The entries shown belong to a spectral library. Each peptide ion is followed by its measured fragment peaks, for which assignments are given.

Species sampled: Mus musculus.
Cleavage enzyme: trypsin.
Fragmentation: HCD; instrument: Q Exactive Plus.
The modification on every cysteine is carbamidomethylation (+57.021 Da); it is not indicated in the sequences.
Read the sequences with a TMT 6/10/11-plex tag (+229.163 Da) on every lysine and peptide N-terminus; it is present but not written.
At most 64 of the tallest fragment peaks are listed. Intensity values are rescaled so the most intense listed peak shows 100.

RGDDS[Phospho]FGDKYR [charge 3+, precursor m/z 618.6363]
(101.071, 2)
(110.072, 8)
(112.087, 2) [immonium R-NH3]
(115.087, 2)
(136.076, 2) [immonium Y]
(175.119, 9) [y1]
(176.160, 3)
(184.097, 3)
(226.118, 2)
(230.170, 15) [cleaved tag]
(337.177, 3) [b4^2]
(344.249, 2)
(348.224, 11) [y3^2]
(359.192, 2)
(376.276, 9)
(386.270, 2) [b1]
(463.308, 3)
(473.325, 2)
(504.332, 2)
(507.782, 4) [y6^2]
(517.283, 2)
(534.291, 4)
(539.944, 3)
(542.293, 11) [y7-H3PO4^2]
(548.605, 3)
(551.296, 2)
(558.320, 5) [b3]
(565.966, 4)
(568.788, 7)
(569.311, 7)
(569.825, 9)
(571.968, 4)
(574.296, 2)
(574.378, 13)
(576.319, 3)
(576.646, 2)
(578.316, 2)
(578.829, 2)
(579.974, 12)
(580.304, 25)
(581.316, 3)
(585.643, 10)
(585.977, 100) [parent-H3PO4^3]
(591.980, 11)
(595.086, 2)
(599.806, 7) [y8-H3PO4^2]
(603.273, 2)
(610.336, 6)
(612.961, 2) [parent-NH3^3]
(623.339, 4)
(673.346, 7) [b4]
(685.833, 3) [y10-H3PO4^2]
(707.356, 2)
(724.376, 2)
(736.422, 2)
(742.366, 2) [b5-H3PO4]
(790.883, 3)
(791.395, 5)
(799.395, 5)
(799.901, 6)
(800.397, 7)
(813.398, 2)
(813.897, 2)
(1061.488, 3) [b8-H3PO4]
Match probability: 99%

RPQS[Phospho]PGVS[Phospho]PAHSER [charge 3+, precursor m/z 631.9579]
(110.072, 12) [immonium H]
(112.087, 9) [immonium R-NH3]
(135.122, 5)
(175.119, 27) [y1]
(230.170, 14) [cleaved tag]
(304.162, 6) [y2]
(340.706, 74) [b4-H3PO4^2]
(349.711, 4)
(386.273, 5) [b1]
(399.241, 8)
(443.272, 4)
(453.279, 4)
(499.805, 4)
(501.788, 14)
(509.757, 6) [y10-H3PO4^2]
(510.792, 6)
(527.672, 6)
(528.252, 5) [y4]
(532.658, 5)
(544.333, 6)
(546.993, 5)
(547.335, 6)
(550.777, 15) [b8-H3PO4^2]
(560.636, 8)
(560.963, 11)
(566.637, 62)
(567.990, 5)
(570.686, 9)
(572.641, 40)
(578.683, 5)
(579.019, 7)
(579.353, 11)
(582.836, 8)
(584.362, 9)
(584.694, 43)
(585.027, 59)
(590.695, 7)
(593.030, 7)
(593.361, 26)
(594.342, 5)
(598.701, 7)
(599.029, 85)
(599.288, 21) [y5]
(599.371, 100)
(599.696, 32)
(605.032, 17)
(605.293, 6)
(605.381, 12)
(605.616, 7)
(605.704, 5)
(617.352, 10)
(622.325, 4)
(626.010, 4)
(680.414, 5)
(696.341, 24) [y6]
(765.360, 5) [y7-H3PO4]
(789.471, 5)
(797.963, 5)
(798.467, 5)
(811.476, 6)
(811.966, 5)
(819.983, 7)
(1018.506, 15) [y10-H3PO4]
(1104.523, 5)
Match probability: 99%